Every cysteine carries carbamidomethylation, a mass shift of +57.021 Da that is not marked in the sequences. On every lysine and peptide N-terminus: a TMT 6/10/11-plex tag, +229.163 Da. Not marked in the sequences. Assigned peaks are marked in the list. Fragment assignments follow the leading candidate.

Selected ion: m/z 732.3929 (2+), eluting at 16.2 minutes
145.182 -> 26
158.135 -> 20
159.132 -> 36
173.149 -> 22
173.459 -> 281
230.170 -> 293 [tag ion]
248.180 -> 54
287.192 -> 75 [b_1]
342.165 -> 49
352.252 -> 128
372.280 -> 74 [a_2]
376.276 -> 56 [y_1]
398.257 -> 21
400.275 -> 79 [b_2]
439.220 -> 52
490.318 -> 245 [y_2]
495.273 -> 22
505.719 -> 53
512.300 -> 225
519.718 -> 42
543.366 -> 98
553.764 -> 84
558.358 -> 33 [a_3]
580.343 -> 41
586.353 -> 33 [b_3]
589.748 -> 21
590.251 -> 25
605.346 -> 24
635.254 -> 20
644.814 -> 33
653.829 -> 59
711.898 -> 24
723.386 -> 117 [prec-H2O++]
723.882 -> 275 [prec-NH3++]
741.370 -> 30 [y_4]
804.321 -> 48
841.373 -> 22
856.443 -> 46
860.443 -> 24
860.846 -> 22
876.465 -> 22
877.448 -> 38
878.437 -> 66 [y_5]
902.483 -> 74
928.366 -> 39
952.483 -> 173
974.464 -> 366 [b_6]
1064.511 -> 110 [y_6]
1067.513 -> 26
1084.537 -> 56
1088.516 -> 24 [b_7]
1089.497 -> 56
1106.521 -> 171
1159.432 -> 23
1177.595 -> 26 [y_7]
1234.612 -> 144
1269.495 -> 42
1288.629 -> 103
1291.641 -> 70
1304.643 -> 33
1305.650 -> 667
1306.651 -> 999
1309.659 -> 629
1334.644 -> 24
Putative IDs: {"GIWHNDNK with a sodium ion in place of a proton (+21.982 Da) (unlocalised)": 0.90}
Precursor neutral mass: 1462.771 Da

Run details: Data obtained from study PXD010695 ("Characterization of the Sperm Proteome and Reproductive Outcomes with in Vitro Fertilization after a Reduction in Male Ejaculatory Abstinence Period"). Taxonomy: Homo sapiens. Experimental condition: material: sperm from semen; clinical group: normal. Proteins were digested with trypsin. Instrument and fragmentation method: Orbitrap Fusion, HCD.